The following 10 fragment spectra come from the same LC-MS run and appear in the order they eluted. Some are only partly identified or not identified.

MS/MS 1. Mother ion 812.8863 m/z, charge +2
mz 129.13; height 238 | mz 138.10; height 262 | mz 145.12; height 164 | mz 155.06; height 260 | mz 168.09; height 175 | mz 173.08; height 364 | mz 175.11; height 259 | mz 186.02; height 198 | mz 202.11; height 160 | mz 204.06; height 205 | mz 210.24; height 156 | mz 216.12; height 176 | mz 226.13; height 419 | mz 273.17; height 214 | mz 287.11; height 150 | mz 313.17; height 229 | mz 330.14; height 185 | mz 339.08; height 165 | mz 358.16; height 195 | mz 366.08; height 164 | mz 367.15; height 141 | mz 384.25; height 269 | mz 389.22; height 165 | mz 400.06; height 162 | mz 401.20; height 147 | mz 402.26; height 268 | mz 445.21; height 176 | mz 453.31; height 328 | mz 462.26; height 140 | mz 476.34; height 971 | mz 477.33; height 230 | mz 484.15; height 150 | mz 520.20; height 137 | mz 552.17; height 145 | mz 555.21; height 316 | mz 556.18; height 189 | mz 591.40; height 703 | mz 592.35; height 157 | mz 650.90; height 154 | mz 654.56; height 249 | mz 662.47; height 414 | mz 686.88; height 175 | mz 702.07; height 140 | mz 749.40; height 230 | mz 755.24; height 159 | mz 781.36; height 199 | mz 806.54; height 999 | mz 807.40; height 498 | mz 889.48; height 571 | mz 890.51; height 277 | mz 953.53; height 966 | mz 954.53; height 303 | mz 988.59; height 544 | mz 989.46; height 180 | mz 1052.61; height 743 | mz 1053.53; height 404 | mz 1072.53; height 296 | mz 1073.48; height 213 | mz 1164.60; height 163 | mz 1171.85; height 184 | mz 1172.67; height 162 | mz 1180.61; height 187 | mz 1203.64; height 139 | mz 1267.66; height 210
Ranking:
- ATANSQVM[Oxidation]GSAN[Deamidated]STLR, 0.98
Modified residues: oxidation on M8 and deamidation on N12 | Calculated monoisotopic mass: 1623.7522 Da | Neutral mass: 1623.758 Da
Peaks accounted for: 145.12: a2, 173.08: b2, 175.11: y1, 216.12: a3, 226.13: b3-H2O, 358.16: b4, 389.22: y3, 445.21: b5, 476.34: y4, 591.40: y5, 592.35: y5 isotope, 662.47: y6, 749.40: y7, 806.54: y8, 807.40: y8 isotope, 953.53: y9, 954.53: y9 isotope, 1052.61: y10, 1053.53: y10 isotope, 1180.61: y11, 1267.66: y12

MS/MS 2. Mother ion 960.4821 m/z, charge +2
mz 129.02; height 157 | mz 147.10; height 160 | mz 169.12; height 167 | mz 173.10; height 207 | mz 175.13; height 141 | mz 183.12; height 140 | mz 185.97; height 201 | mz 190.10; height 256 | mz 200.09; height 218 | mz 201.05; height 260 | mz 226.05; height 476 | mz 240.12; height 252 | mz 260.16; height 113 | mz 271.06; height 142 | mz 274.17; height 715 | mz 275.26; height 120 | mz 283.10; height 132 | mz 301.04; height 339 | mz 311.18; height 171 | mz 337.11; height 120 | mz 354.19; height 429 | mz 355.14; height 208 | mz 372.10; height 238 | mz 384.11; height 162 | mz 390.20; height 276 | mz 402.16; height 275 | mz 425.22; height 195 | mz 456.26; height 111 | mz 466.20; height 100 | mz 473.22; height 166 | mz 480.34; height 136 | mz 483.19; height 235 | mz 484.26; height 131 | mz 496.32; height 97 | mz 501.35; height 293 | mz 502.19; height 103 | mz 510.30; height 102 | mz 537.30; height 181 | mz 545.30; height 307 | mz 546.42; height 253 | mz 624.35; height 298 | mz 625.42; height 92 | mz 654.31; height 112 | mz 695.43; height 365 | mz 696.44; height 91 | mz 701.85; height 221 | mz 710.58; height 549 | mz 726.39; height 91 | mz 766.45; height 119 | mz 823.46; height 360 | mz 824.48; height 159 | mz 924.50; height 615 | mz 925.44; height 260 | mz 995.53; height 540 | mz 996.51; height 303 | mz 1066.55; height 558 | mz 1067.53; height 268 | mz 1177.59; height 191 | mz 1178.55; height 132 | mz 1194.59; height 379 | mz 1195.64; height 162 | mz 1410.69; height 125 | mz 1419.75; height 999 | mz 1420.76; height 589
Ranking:
- VTN[Deamidated]GQPQQAATGAASGGYIK, 0.55
- VTNGQ[Deamidated]PQQAATGAASGGYIK, 0.40
Organism: Sus scrofa | Neutral mass: 1918.950 Da
Peaks accounted for for the first candidate: 147.10: y1, 173.10: a2, 183.12: b2-H2O, 201.05: b2, 260.16: y2, 473.22: a5, 480.34: y4, 483.19: b5-H2O, 501.35: b5, 502.19: b5 isotope, 537.30: y5, 624.35: y6, 625.42: y6 isotope, 695.43: y7, 696.44: y7 isotope, 710.58: y15^2+, 726.39: b7, 766.45: y8, 823.46: y9, 824.48: y9 isotope, 924.50: y10, 925.44: b9, 995.53: y11, 1066.55: y12, 1067.53: y12 isotope, 1177.59: y13-NH3, 1178.55: y13-NH3 isotope, 1194.59: y13, 1195.64: y13 isotope, 1419.75: y15, 1420.76: y15 isotope

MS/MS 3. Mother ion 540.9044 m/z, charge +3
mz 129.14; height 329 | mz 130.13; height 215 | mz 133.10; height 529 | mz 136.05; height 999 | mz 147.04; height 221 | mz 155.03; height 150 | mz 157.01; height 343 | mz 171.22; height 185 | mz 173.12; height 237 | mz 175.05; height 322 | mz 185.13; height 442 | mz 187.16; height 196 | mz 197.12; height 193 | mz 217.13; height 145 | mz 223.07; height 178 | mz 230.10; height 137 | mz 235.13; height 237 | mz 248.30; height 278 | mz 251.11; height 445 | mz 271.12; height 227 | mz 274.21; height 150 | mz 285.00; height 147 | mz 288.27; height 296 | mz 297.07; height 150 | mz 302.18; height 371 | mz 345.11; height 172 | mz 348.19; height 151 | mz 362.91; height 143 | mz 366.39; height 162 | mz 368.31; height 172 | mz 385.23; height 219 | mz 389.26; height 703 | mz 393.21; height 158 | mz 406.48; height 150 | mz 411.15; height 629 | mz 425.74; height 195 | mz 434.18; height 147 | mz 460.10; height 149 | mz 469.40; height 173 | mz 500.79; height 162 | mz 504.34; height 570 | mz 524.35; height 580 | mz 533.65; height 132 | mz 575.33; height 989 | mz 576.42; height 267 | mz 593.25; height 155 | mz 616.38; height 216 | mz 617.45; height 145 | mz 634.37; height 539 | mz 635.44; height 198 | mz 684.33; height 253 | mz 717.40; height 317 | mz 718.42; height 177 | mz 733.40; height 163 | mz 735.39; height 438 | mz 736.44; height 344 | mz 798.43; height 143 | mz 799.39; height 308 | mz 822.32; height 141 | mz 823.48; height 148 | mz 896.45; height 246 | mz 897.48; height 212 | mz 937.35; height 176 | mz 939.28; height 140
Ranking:
- HLC[Carbamidomethyl]LC[Carbamidomethyl]N[Deamidated]SC[Carbamidomethyl]ADTLR, 0.90
Modified residues: carbamidomethylation on C3, carbamidomethylation on C5, deamidation on N6 and carbamidomethylation on C8 | Calculated monoisotopic mass: 1619.6854 Da | Organism: Sus scrofa | Neutral mass: 1619.691 Da
Peaks accounted for: 175.05: y1, 251.11: b2, 288.27: y2, 368.31: y6^2+, 389.26: y3, 393.21: b3-H2O, 411.15: b3, 469.40: y8^2+, 504.34: y4, 575.33: y5, 576.42: y5 isotope, 684.33: b5, 735.39: y6, 799.39: b6, 822.32: y7, 937.35: y8

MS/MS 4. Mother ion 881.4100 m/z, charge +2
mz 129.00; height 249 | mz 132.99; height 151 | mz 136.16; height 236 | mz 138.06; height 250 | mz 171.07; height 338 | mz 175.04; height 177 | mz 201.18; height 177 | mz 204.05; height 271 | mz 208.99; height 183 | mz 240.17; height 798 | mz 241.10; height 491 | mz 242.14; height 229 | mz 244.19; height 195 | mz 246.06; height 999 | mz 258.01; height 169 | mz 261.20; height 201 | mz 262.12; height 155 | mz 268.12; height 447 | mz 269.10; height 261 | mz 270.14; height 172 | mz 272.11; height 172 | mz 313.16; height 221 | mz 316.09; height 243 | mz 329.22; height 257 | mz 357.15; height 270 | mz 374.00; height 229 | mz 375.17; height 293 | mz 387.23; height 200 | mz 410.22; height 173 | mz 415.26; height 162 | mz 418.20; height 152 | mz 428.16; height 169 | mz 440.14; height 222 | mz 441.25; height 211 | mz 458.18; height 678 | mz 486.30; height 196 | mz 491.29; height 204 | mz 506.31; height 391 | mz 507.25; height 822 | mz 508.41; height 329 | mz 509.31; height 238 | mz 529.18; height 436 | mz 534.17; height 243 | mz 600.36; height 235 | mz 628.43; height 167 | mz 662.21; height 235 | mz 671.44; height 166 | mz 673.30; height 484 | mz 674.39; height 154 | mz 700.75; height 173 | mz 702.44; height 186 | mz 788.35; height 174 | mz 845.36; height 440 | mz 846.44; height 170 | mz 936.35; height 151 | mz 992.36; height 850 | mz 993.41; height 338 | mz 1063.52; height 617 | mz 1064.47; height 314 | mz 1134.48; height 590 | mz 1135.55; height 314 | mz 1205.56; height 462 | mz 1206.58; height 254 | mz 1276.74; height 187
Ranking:
- VAEDAAAAAFGN[Deamidated]GSAPDAR, 0.98
Modified residues: deamidation on N12 | Calculated monoisotopic mass: 1760.7966 Da | Neutral mass: 1760.805 Da
Peaks accounted for: 171.07: b2, 175.04: y1, 246.06: y2, 272.11: a3, 387.23: a4, 415.26: b4, 440.14: y4-H2O, 458.18: y4, 486.30: b5, 529.18: y5, 600.36: a7, 673.30: y7, 788.35: y8, 845.36: y9, 846.44: y9 isotope, 992.36: y10, 993.41: y10 isotope, 1063.52: y11, 1064.47: y11 isotope, 1134.48: y12, 1135.55: y12 isotope, 1205.56: y13, 1206.58: y13 isotope

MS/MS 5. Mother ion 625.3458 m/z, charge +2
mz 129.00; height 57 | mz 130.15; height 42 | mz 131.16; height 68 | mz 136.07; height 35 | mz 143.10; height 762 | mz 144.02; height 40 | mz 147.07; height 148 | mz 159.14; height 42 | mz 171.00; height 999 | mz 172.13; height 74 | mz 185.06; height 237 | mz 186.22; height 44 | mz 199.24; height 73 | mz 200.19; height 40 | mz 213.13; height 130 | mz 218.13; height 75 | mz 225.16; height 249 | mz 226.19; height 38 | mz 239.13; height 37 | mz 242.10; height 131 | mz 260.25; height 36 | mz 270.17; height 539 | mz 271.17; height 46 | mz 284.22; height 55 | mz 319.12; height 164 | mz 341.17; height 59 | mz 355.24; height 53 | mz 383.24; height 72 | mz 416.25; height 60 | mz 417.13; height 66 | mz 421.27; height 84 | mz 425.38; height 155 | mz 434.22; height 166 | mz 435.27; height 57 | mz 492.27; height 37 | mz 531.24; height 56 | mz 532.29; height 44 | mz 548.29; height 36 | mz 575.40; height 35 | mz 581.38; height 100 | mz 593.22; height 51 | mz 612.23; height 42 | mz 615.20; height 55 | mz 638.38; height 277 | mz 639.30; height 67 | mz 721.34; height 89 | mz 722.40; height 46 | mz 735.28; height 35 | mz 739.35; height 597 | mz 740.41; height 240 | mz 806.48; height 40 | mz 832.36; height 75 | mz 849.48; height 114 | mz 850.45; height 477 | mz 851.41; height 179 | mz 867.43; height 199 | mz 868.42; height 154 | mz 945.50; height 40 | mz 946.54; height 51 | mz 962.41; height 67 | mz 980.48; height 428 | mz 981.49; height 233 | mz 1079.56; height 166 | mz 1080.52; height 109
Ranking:
- AVVLQTGFN[Deamidated]TAK, 0.99
Modified residues: deamidation on N9 | Calculated monoisotopic mass: 1248.6714 Da | Neutral mass: 1248.677 Da
Peaks accounted for: 129.00: y1-H2O, 143.10: a2, 147.07: y1, 171.00: b2, 218.13: y2, 242.10: a3, 270.17: b3, 319.12: y3, 355.24: a4, 383.24: b4, 416.25: y4-H2O, 417.13: y4-NH3, 425.38: y8-H2O^2+, 434.22: y4, 435.27: y4 isotope, 581.38: y5, 612.23: b6, 638.38: y6, 639.30: y6 isotope, 721.34: y7-H2O, 739.35: y7, 740.41: y7 isotope, 849.48: y8-H2O, 867.43: y8, 962.41: y9-H2O, 980.48: y9, 981.49: y9 isotope, 1079.56: y10, 1080.52: y10 isotope

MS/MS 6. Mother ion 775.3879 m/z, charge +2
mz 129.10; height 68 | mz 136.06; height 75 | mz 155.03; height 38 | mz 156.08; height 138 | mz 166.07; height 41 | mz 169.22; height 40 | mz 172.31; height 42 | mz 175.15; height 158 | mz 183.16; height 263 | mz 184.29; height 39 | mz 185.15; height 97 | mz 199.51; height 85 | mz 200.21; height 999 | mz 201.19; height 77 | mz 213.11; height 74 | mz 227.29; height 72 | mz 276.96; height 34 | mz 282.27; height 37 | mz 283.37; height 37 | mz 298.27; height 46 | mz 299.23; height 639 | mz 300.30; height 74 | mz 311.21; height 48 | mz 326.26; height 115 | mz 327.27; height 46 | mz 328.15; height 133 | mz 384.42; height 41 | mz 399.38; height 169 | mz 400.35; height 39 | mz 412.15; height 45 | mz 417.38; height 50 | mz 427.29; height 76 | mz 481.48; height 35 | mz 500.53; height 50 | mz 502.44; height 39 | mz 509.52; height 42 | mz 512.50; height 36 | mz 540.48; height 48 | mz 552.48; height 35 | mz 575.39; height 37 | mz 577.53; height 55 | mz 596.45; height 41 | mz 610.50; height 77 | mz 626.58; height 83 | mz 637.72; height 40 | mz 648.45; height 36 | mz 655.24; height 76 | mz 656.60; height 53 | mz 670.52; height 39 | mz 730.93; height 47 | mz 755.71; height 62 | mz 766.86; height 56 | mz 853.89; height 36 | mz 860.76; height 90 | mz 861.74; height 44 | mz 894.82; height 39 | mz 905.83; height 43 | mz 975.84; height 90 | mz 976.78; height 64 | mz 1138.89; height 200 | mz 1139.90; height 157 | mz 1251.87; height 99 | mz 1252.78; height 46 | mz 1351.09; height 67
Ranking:
- AQVIYDSFNLATAH, 0.99
Modified residues: none | Calculated monoisotopic mass: 1548.7573 Da | Neutral mass: 1548.761 Da
Peaks accounted for: 156.08: y1, 172.31: a2, 183.16: b2-NH3, 200.21: b2, 227.29: y2, 282.27: b3-NH3, 299.23: b3, 328.15: y3, 384.42: a4, 399.38: y4, 400.35: y4 isotope, 512.50: y5, 575.39: b5, 626.58: y6, 860.76: y8, 861.74: y8 isotope, 975.84: y9, 976.78: y9 isotope, 1138.89: y10, 1139.90: y10 isotope, 1251.87: y11, 1252.78: y11 isotope

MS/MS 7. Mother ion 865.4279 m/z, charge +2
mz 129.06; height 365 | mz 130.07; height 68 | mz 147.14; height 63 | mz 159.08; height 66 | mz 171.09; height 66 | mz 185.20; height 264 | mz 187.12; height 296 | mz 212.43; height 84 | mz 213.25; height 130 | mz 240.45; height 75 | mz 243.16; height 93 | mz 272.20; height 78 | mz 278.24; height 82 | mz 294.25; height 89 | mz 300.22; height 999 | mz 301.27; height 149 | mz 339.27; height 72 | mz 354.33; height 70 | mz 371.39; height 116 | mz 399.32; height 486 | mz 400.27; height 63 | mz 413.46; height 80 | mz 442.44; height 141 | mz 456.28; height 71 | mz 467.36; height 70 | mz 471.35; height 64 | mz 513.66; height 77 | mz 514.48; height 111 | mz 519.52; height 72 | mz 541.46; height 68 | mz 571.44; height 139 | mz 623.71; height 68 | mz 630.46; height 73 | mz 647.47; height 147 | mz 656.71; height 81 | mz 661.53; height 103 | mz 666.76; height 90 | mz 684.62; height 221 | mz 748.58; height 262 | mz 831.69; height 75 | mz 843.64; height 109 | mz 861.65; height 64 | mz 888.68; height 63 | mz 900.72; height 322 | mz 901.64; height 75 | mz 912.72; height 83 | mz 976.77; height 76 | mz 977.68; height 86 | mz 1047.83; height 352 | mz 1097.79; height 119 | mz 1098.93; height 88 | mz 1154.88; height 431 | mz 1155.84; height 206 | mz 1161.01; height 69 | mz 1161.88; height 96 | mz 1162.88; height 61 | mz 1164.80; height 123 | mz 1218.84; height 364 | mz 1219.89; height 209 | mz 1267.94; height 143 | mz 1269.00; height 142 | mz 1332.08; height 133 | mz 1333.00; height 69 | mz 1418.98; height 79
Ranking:
- GEIVIGGQN[Deamidated]ISM[Oxidation]GYFK, 0.90
- GEIVIGGQ[Deamidated]NISM[Oxidation]GYFK, 0.05
Modified residues: deamidation on N9 and oxidation on M12 | Calculated monoisotopic mass: 1728.8393 Da | Organism: Sus scrofa | Neutral mass: 1728.841 Da
Peaks accounted for for the first candidate: 147.14: y1, 159.08: a2, 187.12: b2, 272.20: a3, 294.25: y2, 300.22: b3, 371.39: a4, 399.32: b4, 400.27: b4 isotope, 514.48: y4, 541.46: a6, 661.53: y5, 666.76: y12^2+, 748.58: y6, 843.64: y7-H2O, 861.65: y7, 976.77: y8, 1161.88: y10, 1162.88: y10 isotope, 1218.84: y11, 1219.89: y11 isotope, 1418.98: b14-H2O

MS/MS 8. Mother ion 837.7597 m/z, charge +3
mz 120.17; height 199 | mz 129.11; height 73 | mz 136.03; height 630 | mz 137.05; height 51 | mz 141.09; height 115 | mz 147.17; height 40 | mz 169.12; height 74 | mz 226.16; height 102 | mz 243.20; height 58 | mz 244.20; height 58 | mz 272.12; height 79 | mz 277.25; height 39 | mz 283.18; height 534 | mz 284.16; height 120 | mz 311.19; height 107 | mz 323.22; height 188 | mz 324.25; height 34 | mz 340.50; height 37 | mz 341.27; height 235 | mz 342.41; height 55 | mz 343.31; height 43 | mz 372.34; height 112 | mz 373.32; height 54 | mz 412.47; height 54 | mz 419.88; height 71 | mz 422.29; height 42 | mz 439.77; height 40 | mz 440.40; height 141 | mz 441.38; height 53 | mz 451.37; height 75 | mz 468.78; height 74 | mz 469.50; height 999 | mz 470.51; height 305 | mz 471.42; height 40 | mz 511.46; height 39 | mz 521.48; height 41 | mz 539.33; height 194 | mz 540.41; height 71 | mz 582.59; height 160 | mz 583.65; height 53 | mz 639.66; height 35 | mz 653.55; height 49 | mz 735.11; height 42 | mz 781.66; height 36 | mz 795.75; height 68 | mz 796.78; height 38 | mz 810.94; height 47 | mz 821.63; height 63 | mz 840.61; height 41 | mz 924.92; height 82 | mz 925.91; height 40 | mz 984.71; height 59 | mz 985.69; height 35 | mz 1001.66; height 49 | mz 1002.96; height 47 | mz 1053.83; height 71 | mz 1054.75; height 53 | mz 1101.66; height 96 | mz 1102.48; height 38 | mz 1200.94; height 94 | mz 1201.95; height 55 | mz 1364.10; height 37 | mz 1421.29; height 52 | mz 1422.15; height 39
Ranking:
- YFPAGN[Deamidated]VVNQGYFEENVLPPKK, 0.35
- YFPAGNVVN[Deamidated]QGYFEENVLPPKK, 0.30
- YFPAGNVVNQGYFEEN[Deamidated]VLPPKK, 0.20
- YFPAGNVVNQ[Deamidated]GYFEENVLPPKK, 0.05
Organism: Sus scrofa | Neutral mass: 2510.257 Da
Peaks accounted for for the first candidate: 120.17: immonium F, 136.03: immonium Y, 147.17: y1, 283.18: a2, 311.19: b2, 341.27: y6^2+, 372.34: y3, 469.50: y4, 470.51: y4 isotope, 582.59: y5, 583.65: y5 isotope, 795.75: y7, 796.78: y7 isotope, 821.63: a8, 924.92: y8, 925.91: y8 isotope, 1053.83: y9, 1054.75: y9 isotope, 1200.94: y10, 1201.95: y10 isotope

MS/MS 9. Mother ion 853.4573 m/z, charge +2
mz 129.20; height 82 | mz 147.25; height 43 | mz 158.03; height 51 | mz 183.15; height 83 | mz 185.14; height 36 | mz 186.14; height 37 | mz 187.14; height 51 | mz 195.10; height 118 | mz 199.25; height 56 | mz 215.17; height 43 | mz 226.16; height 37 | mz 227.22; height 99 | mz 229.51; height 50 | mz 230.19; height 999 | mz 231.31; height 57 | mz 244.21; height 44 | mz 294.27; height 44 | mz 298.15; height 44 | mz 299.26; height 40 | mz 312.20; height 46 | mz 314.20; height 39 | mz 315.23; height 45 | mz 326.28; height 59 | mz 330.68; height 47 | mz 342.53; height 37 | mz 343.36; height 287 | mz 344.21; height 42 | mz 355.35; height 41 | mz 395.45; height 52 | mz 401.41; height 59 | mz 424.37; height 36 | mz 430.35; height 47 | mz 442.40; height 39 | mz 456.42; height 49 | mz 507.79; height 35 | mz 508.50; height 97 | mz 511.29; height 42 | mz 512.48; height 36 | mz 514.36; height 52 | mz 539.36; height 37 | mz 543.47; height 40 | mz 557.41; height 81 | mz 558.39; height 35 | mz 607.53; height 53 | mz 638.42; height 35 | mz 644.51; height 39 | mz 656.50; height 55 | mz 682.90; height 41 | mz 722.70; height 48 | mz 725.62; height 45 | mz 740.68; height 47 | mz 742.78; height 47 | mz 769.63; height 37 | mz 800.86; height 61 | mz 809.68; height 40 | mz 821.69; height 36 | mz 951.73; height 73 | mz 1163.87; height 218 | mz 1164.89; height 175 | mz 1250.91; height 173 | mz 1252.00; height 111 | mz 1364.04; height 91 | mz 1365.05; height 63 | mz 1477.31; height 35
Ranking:
- TQILSPN[Deamidated]TQDVLTFK, 0.95
Modified residues: deamidation on N7 | Calculated monoisotopic mass: 1704.8934 Da | Neutral mass: 1704.900 Da
Peaks accounted for: 129.20: y1-H2O, 147.25: y1, 230.19: b2, 294.27: y2, 326.28: b3-NH3, 343.36: b3, 395.45: y3, 456.42: b4, 508.50: y4, 543.47: b5, 607.53: y5, 722.70: y6, 951.73: y8, 1163.87: y10, 1164.89: y10 isotope, 1250.91: y11, 1252.00: y11 isotope, 1364.04: y12, 1365.05: y12 isotope

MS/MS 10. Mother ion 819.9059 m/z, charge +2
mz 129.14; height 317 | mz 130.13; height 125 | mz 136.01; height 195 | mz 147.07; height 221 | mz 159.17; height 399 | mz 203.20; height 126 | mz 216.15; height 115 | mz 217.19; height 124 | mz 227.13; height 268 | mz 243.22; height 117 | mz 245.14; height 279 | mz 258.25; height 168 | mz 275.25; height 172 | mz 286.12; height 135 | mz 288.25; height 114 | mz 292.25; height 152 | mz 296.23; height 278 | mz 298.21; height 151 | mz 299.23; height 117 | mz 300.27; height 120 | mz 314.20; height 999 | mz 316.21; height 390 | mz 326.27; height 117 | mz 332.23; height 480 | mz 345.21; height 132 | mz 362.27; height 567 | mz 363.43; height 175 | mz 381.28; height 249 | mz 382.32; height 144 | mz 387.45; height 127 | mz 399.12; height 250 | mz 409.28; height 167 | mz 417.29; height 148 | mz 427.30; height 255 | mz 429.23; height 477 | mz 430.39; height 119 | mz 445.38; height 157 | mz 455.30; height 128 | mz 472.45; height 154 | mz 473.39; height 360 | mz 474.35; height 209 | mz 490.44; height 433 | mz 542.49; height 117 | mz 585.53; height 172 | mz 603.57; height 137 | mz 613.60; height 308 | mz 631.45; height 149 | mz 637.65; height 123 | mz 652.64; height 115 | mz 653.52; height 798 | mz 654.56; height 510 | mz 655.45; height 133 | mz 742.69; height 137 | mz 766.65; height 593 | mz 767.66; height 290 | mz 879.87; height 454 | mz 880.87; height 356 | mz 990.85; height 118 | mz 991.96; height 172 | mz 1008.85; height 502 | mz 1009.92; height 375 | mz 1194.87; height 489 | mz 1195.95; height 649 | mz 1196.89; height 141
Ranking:
- EN[Deamidated]SIWELLYQSQK, 0.95
Modified residues: deamidation on N2 | Calculated monoisotopic mass: 1637.7937 Da | Neutral mass: 1637.797 Da
Peaks accounted for: 129.14: y1-H2O, 136.01: immonium Y, 147.07: y1, 159.17: immonium W, 217.19: a2, 227.13: b2-H2O, 245.14: b2, 258.25: y2-NH3, 275.25: y2, 314.20: b3-H2O, 332.23: b3, 362.27: y3, 363.43: y3 isotope, 417.29: a4, 427.30: b4-H2O, 445.38: b4, 472.45: y4-H2O, 490.44: y4, 603.57: a5, 631.45: b5, 653.52: y5, 766.65: y6, 767.66: y6 isotope, 879.87: y7, 1008.85: y8, 1009.92: y8 isotope, 1194.87: y9

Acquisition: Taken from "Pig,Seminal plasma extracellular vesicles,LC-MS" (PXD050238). Species sampled: Sus scrofa domesticus. Proteomics of seminal plasma extracellular vesicles from boars with extremely high or low sperm motility, to find protein biomarkers related to sperm motility. Twelve boars were studied, six per motility group. Sample conditions: strain: Yorkshire; material: seminal plasma extracellular vesicles; extract: ultracentrifugation-isolated vesicles, urea lysis, FASP trypsin digest. enzyme=trypsin. Instrument = Orbitrap Fusion; fragmentation = HCD. Fragment masses are of low resolution, good to about 0.5 m/z.